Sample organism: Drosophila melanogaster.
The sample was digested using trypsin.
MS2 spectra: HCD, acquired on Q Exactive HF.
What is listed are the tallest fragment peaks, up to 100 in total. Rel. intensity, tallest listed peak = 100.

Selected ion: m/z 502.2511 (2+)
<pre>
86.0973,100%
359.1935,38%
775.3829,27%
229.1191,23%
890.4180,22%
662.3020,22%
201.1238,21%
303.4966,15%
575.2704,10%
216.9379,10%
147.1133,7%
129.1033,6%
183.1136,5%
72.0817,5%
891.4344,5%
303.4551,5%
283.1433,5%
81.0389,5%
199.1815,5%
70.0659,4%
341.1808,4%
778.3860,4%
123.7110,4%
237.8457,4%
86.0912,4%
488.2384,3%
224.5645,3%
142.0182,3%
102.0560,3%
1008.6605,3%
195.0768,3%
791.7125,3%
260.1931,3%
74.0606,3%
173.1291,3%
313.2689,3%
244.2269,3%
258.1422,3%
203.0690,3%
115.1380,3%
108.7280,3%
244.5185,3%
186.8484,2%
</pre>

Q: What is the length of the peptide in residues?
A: Length: 9 residues.

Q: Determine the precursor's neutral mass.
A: Neutral mass: 1002.488 Da; formula: (m/z − 1.00728) × 2.

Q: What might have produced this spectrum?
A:
* IDLSSEPDK [secure, 99%]

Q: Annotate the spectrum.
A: 147.1133 y1 | 359.1935 y3 | 488.2384 y4 | 575.2704 y5 | 662.3020 y6 | 775.3829 y7 | 890.4180 y8 | 229.1191 b2 | 129.1033 y1-H2O | 341.1808 y3-H2O | 201.1238 a2 | 70.0659 imm P | 86.0973 imm L/I | 102.0560 imm E

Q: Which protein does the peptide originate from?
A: FI04487p (Kyat, Q8SXC2), residues 383 to 391.

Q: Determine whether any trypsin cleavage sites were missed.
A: None were missed.

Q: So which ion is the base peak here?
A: The peak at m/z 86.0973 belongs to imm L/I, i.e. the immonium ion of leucine or isoleucine.

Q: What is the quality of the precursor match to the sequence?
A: A theoretical m/z of 502.2508 puts the error at +0.7 ppm.